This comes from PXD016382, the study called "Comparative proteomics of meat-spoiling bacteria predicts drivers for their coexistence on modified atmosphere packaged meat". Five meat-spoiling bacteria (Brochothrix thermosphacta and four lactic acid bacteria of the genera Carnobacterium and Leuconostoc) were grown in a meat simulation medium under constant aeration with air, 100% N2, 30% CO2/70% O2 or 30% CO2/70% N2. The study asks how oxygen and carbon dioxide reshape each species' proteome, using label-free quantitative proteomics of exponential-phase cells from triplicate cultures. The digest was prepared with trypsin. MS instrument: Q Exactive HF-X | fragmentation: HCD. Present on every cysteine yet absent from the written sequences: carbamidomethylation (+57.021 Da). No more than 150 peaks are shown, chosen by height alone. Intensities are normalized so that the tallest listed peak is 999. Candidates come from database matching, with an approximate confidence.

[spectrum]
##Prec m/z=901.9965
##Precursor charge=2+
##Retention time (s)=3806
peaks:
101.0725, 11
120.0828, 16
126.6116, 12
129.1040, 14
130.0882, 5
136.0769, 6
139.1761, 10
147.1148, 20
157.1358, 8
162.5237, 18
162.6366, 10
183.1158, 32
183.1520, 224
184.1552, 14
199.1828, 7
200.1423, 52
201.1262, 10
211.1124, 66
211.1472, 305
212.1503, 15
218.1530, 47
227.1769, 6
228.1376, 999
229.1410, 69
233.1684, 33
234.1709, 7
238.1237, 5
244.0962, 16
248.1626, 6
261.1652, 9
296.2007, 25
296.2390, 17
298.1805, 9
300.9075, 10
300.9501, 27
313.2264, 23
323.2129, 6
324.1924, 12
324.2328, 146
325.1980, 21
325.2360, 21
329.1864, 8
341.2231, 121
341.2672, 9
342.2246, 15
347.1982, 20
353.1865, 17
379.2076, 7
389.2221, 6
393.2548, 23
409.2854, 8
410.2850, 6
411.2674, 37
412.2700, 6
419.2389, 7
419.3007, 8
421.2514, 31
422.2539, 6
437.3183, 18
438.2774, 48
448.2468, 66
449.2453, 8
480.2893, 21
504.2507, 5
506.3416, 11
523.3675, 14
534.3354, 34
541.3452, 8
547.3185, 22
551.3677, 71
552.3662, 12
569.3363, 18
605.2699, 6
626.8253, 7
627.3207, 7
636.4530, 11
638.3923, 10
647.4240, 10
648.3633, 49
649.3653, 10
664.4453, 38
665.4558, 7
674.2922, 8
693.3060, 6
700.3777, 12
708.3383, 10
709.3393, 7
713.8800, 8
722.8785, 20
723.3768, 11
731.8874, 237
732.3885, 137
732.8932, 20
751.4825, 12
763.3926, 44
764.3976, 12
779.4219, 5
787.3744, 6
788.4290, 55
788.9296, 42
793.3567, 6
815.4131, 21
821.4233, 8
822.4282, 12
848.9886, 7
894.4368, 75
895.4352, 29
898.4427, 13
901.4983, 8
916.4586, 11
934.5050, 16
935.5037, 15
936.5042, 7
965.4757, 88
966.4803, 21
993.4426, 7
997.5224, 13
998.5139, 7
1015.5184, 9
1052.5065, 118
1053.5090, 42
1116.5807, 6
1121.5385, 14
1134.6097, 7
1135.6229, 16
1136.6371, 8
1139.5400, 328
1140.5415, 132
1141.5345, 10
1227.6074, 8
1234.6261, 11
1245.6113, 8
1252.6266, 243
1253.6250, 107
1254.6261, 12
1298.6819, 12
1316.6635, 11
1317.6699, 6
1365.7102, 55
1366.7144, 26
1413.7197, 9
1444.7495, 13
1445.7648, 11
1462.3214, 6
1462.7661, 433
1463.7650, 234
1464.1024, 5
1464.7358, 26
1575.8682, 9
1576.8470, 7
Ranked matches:
1. LNIPIISSAMDTVTEAK, very strong
PTMs: none
Formula: C78H135N19O27S
Theoretical neutral mass: 1801.9496 Da
Mass error: +16.0 ppm
Explained intensity: 86%
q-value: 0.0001
Protein match: Inosine-5'-monophosphate dehydrogenase (guaB, A0A1D2KFH5)
Taxon: Brochothrix thermosphacta
Residues whose order the peaks leave open: L1-N2
Peak identities: 228.1376 b2, 1462.7661 y14, 1139.5400 y11, 211.1472 int(IP), 1252.6266 y12, 731.8874 y14²⁺, 1463.7650 y14 M+1, 183.1520 int(IP-CO), 324.2328 int(IPI), 732.3885 y14²⁺ M+1, 1140.5415 y11 M+1, 341.2231 b3, 1052.5065 y10, 1253.6250 y12 M+1, 965.4757 y9, 894.4368 y8, 551.3677 b5, 229.1410 b2 M+1, 448.2468 y4, 211.1124 b2-NH3, 788.4290 y15²⁺, 1365.7102 y13, 200.1423 a2, 648.3633 y6, 438.2774 b4, 218.1530 y2, 763.3926 y7, 788.9296 y15²⁺ M+1, 1053.5090 y10 M+1, 664.4453 b6, 411.2674 int(PIIS), 534.3354 b5-NH3, 421.2514 b4-NH3, 895.4352 y8 M+1, 1366.7144 y13 M+1, 313.2264 a3, 547.3185 y5, 325.2360 int(IPI) M+1, 966.4803 y9 M+1, 147.1148 y1, 722.8785 y14-H2O²⁺, 732.8932 y14²⁺ M+2, 347.1982 y3, 569.3363 int(PIISSA), 437.3183 int(IPII), 212.1503 int(IP) M+1, 342.2246 b3 M+1, 523.3675 a5, 129.1040 y1-H2O, 184.1552 int(IP-CO) M+1, 1121.5385 y11-H2O, 1444.7495 y14-H2O, 751.4825 b7, 764.3976 y7 M+1, 1254.6261 y12 M+2, 324.1924 b3-NH3, 552.3662 b5 M+1, 1234.6261 y12-H2O, 636.4530 a6, 723.3768 y14-H2O²⁺ M+1, 1445.7648 y14-H2O M+1, 201.1262 y2-NH3, 647.4240 b6-NH3, 649.3653 y6 M+1, 329.1864 y3-H2O, 199.1828 int(II-CO), 412.2700 int(PIIS) M+1, 410.2850 a4, 323.2129 b3-H2O, 227.1769 int(II), 422.2539 b4-NH3 M+1, 779.4219 y15-H2O²⁺, 130.0882 y1-NH3